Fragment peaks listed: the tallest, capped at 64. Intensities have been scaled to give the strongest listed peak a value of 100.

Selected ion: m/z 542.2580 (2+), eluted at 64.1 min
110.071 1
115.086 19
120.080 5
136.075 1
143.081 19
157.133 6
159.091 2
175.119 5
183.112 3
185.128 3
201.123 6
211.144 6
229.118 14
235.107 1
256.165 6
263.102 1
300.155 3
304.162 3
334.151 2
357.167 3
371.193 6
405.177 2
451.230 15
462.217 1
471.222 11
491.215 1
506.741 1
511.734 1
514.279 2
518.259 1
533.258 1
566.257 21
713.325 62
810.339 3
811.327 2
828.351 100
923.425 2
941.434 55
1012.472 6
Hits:
#1 AALDFDFER	0.99
Modifications: none | Chemical formula: C49H70N12O16 | Matched intensity: 95% | Precursor neutral mass: 1082.501 Da | Stretches of unproven order: none
Assignments: 115.086 -> a2, 120.080 -> imm(F), 143.081 -> b2, 157.133 -> internal AL-CO, 175.119 -> y1, 185.128 -> internal AL, 201.123 -> internal LD-CO, 229.118 -> internal LD, 235.107 -> internal DF-CO, 256.165 -> b3, 263.102 -> internal DF, 300.155 -> internal ALD, 304.162 -> y2, 357.167 -> y5^2+, 371.193 -> b4, 451.230 -> y3, 462.217 -> y7-H2O^2+, 471.222 -> y7^2+, 491.215 -> internal LDFD, 506.741 -> y8^2+, 518.259 -> b5, 533.258 -> precursor-H2O^2+, 566.257 -> y4, 713.325 -> y5, 810.339 -> y6-H2O, 811.327 -> y6-NH3, 828.351 -> y6, 923.425 -> y7-H2O, 941.434 -> y7, 1012.472 -> y8

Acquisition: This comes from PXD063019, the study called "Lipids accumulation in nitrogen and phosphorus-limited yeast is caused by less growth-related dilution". Species in the dataset: Yarrowia lipolytica and Rhodotorula toruloides. Sample conditions: strain: IFO0880; material: cells; method: label-free data-dependent acquisition, Orbitrap Fusion Lumos. Enzyme used for proteolysis: trypsin. Fragmentation was carried out by HCD.